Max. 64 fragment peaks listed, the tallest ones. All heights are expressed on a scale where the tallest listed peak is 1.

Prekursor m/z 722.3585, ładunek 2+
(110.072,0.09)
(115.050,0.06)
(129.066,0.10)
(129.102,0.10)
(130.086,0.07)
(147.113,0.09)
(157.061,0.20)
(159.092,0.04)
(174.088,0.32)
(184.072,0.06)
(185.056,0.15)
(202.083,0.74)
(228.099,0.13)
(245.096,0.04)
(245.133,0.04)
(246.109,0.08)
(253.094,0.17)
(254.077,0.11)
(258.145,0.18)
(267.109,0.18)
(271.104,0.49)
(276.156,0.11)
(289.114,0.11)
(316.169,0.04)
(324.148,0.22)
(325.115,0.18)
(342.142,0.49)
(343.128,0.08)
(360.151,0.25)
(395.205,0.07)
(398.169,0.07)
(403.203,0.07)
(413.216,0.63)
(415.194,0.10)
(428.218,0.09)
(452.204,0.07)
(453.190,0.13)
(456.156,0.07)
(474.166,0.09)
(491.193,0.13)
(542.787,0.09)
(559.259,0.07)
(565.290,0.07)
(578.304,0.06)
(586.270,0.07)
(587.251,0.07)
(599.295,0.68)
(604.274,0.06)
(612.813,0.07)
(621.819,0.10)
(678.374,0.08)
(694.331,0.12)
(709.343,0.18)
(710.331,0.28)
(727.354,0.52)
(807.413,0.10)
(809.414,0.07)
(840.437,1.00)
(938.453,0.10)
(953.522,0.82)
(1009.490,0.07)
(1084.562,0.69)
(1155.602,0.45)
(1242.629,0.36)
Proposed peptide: NSSAMLLQWHEK
Posterior probability: 0.99
Precursor mass error: +3.3 ppm | Share of listed intensity explained: 86% | From protein: Actin-related protein 2/3 complex subunit 5 (ARPC5, O15511) | Protein positions: 120-131
Explained peaks:
m/z 147.11: y1
m/z 276.16: y2
m/z 413.22: y3
m/z 599.30: y4
m/z 727.35: y5
m/z 840.44: y6
m/z 953.52: y7
m/z 1084.56: y8
m/z 542.79: y8(2+)
m/z 1155.60: y9
m/z 578.30: y9(2+)
m/z 1242.63: y10
m/z 621.82: y10(2+)
m/z 202.08: b2
m/z 289.11: b3
m/z 360.15: b4
m/z 491.19: b5
m/z 604.27: b6
m/z 129.10: y1-H2O
m/z 130.09: y1-NH3
m/z 258.15: y2-H2O
m/z 395.21: y3-H2O
m/z 709.34: y5-H2O
m/z 710.33: y5-NH3
m/z 612.81: y10-H2O(2+)
m/z 184.07: b2-H2O
m/z 185.06: b2-NH3
m/z 271.10: b3-H2O
m/z 342.14: b4-H2O
m/z 343.13: b4-NH3
m/z 474.17: b5-NH3
m/z 586.27: b6-H2O
m/z 587.25: b6-NH3
m/z 174.09: a2
m/z 228.10: int. SSA-H2O
m/z 245.13: int. ML
m/z 246.11: int. SSA
m/z 267.11: int. HE
m/z 316.17: int. AML
m/z 324.15: int. WH
m/z 403.20: int. SAML
m/z 452.20: int. QWH
m/z 453.19: int. WHE
m/z 565.29: int. LQWH
m/z 110.07: Imm-H
m/z 159.09: Imm-W

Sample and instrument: In terms of species, the sample is from Homo sapiens. The experiment used HCD for fragmentation.